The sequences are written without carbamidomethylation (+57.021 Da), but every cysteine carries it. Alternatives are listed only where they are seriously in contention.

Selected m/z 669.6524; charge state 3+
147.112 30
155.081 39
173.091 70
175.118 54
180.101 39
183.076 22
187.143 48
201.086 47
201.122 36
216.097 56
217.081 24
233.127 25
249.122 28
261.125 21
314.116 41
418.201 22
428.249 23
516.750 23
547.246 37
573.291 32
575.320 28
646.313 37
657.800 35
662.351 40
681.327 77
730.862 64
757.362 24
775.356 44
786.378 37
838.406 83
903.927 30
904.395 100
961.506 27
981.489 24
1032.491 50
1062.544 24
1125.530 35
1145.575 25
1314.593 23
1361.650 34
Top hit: EAMSQVSELKEEVENER
ID confidence: confident
Molecular formula: C81H135N23O34S
Calculated mass: 2005.9262 Da
Cleavages seen: 10 of 16
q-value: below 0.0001
Species: Sparus aurata
Precursor neutral mass: 2005.935 Da
Annotation:
173.091  a2
175.118  y1
183.076  b2-H2O
201.086  b2
216.097  SQ internal
217.081  SE internal
314.116  b3-H2O
418.201  y3
516.750  y8++
547.246  y4
573.291  y9++
646.313  y5
775.356  y6
838.406  y14++
903.927  y15++
904.395  y7
1032.491  y8
1145.575  y9

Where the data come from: The sample was prepared from Sparus aurata. Conditions of this sample: material: skin mucus; treatment: hypoxia. Proteins were digested with trypsin. For these measurements the instrument was Q Exactive.